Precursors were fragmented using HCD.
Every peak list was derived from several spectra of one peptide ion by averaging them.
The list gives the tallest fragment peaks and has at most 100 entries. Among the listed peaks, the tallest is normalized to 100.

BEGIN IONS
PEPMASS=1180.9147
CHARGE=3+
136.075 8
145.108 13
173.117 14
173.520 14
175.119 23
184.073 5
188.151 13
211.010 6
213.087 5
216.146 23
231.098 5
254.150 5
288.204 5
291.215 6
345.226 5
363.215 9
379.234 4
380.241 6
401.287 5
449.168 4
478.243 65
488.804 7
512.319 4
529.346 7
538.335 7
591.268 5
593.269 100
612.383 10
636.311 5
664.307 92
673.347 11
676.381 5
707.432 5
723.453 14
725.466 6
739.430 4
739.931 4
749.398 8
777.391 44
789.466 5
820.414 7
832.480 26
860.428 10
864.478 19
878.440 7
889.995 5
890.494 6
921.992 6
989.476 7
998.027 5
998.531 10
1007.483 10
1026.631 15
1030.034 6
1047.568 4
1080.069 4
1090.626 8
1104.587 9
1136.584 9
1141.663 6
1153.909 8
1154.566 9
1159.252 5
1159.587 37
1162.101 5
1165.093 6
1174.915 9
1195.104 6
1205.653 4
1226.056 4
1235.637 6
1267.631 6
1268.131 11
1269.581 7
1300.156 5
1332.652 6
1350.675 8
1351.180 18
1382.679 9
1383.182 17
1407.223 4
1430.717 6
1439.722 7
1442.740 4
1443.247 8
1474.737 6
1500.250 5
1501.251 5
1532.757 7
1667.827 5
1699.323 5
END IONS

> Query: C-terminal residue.
It is arginine (R).

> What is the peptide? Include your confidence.
[+144.1021]-AFDDAITEFDNVSEDSYK[+144.1021]DSTLIM[+15.9949]QLLR (99%)

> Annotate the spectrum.
136.075 immonium Y, 145.108 intact tag, 175.119 y1, 188.151 a1, 213.087 int. TE-H2O, 216.146 b1, 231.098 int. TE, 288.204 y2, 363.215 b2, 401.287 y3, 449.168 int. FDDA, 478.243 b3, 512.319 y4-NH3, 529.346 y4, 593.269 b4, 612.383 y5-CH4SO, 636.311 a5, 664.307 b5, 676.381 y5, 707.432 y11-CH4SO++, 725.466 y6-CH4SO, 739.430 y11++, 739.931 y11++ isotope, 749.398 a6, 777.391 b6, 789.466 y6, 832.480 y13-CH4SO++, 860.428 b7-H2O, 864.478 y13++, 878.440 b7, 889.995 y14-CH4SO++, 890.494 y14-CH4SO++ isotope, 921.992 y14++, 989.476 b8-H2O, 998.027 y16-CH4SO++, 998.531 y16-CH4SO++ isotope, 1007.483 b8, 1026.631 y9-CH4SO, 1030.034 y16++, 1090.626 y9, 1104.587 y18-CH4SO++, 1136.584 y18++, 1141.663 y10-CH4SO, 1159.587 p-CH4SO+++, 1174.915 p-H2O+++, 1205.653 y10, 1226.056 b19++, 1235.637 y20-CH4SO++, 1267.631 y20++, 1268.131 y20++ isotope, 1269.581 b10, 1350.675 y22-CH4SO++, 1351.180 y22-CH4SO++ isotope, 1382.679 y22++, 1383.182 y22++ isotope, 1430.717 y23-NH3++, 1442.740 y24-CH4SO++, 1443.247 y24-CH4SO++ isotope, 1474.737 y24++

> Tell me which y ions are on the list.
y1, y2, y3, y4, y5, y6, y9, y10, y11, y13, y14, y16, y18, y20, y22 and y24.

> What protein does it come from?
14-3-3 protein I (14-3-3I, C0H4V6), residues 210 to 237.

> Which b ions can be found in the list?
b1, b2, b3, b4, b5, b6, b7, b8, b10 and b19.